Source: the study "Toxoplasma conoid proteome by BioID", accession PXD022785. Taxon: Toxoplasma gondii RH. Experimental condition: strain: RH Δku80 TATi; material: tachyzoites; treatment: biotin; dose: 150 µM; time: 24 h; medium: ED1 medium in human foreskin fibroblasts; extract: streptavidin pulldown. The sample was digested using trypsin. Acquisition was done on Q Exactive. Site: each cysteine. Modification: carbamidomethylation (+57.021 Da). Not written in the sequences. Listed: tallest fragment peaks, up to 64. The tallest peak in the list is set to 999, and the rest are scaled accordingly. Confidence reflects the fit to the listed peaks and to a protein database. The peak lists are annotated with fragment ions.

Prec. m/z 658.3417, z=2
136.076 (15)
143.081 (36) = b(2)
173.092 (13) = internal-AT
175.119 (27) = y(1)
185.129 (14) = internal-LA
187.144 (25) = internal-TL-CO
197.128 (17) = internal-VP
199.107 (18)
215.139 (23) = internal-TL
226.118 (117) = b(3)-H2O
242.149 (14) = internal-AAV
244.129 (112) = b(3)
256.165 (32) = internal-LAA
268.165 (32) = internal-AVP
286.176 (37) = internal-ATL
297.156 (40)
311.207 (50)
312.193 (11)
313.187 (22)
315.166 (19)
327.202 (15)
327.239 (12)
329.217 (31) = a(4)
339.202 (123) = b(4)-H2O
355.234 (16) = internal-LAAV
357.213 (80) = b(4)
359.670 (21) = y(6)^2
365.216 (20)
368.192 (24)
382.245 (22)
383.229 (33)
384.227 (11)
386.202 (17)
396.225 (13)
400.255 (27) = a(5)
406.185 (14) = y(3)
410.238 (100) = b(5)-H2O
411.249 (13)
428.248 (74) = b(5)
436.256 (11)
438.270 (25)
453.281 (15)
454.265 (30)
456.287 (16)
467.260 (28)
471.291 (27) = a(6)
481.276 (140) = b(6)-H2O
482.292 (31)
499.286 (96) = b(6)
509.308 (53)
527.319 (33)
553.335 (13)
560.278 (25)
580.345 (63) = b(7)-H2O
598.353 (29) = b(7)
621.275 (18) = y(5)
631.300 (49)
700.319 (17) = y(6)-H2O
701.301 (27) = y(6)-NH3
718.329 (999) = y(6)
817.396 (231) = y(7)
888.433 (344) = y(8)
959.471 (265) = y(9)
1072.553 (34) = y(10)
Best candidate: AATLAAVPSQACR (0.99)
Mods: only the fixed ones
Molecular formula: C54H94N18O18S
Error: -2.0 ppm
Cleavages seen: 9 of 12
From protein: Uncharacterized protein (BN1205_062040, V4YRN2)
Measured neutral mass: 1314.669 Da
Residues the ladder does not order: S9-Q10, A11-C12